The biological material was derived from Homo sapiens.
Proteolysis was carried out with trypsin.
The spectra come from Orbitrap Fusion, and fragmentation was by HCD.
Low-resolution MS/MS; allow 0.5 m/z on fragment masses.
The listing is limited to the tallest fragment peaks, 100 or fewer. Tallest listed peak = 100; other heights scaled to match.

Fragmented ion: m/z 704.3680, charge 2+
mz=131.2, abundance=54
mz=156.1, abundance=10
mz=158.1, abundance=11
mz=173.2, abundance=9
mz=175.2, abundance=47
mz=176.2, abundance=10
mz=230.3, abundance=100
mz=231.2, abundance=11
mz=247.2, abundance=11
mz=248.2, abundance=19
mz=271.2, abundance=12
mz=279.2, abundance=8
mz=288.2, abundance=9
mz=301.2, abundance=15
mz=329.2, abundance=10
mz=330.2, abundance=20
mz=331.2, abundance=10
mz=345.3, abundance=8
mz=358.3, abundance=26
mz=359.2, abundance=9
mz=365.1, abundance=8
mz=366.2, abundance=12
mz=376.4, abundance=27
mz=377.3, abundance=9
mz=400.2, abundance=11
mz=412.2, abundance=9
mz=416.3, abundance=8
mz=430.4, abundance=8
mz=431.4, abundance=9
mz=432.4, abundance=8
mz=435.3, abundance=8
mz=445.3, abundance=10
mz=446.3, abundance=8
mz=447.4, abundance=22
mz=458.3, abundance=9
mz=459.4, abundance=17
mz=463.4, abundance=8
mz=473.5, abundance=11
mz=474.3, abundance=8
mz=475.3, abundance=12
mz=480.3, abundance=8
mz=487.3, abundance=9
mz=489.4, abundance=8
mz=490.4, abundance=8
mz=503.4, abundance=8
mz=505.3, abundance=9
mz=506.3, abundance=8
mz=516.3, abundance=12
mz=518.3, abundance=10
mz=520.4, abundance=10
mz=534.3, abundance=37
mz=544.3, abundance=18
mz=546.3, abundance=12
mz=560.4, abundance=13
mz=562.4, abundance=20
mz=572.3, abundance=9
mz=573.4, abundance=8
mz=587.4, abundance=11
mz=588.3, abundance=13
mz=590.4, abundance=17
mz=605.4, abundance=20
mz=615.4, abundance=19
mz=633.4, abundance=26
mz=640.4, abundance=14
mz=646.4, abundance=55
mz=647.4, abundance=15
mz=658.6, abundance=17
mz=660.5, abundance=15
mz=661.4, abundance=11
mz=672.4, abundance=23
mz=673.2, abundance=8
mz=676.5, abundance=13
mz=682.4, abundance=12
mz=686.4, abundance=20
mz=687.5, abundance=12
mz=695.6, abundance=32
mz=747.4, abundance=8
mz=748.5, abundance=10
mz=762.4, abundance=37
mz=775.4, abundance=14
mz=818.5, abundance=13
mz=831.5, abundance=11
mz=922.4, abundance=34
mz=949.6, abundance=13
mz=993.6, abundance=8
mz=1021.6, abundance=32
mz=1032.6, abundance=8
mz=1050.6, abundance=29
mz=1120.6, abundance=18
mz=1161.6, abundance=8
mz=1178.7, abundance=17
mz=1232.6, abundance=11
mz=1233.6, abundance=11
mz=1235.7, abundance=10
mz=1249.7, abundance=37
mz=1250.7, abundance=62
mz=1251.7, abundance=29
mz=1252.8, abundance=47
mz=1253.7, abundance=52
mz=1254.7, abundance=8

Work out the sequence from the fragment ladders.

The precursor ion (m/z 704.3680, charge 2+) has a neutral mass of 1406.721 Da.

Take water plus a proton (19.018) as the start and read the y series from the C-terminus:
y1 175.2: +156.2 = R
y2 288.2: +113.0 = L/I
y 646.4: +358.2 = unidentified residues
y 818.5: +172.1 = a gap that may be A + T, or D + G (this step gives no order)
y 949.6: +131.1 = M
y 1050.6: +101.0 = T
Last y -> MH+ (whole peptide): 357.1 = Q with the terminal +229.16

b series from the N-terminal end, starting value H+ (1.007):
b1 358.3: +357.3 = Q with the terminal +229.16
b2 459.4: +101.1 = T
b3 590.4: +131.0 = M
b4 647.4: +57.0 = G
b5 762.4: +115.0 = D
b6 922.4: +160.0 = C(+57.02)
b7 1021.6: +99.2 = V
b8 1120.6: +99.0 = V
What is left from the last b ion to MH+ less water: 269.1 = a gap that may be L/I + R (this step gives no order)

The matched peptide is [TMT6plex]-QTMGDC[Carbamidomethyl]VVLR, calculated mass 1406.721 Da. The mass differences alone cannot distinguish L from I.

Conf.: secure
Explained peaks: 158.1 = y1-NH3, 175.2 = y1, 271.2 = y2-NH3, 288.2 = y2, 330.2 = a1, 358.3 = b1, 359.2 = b1 iso1, 431.4 = a2, 459.4 = b2, 475.3 = y8++, 562.4 = a3, 572.3 = b3-H2O, 590.4 = b3, 646.4 = y5, 647.4 = b4, 695.6 = precursor-H2O++, 762.4 = b5, 818.5 = y7, 922.4 = b6, 949.6 = y8, 1021.6 = b7, 1032.6 = y9-H2O, 1050.6 = y9, 1120.6 = b8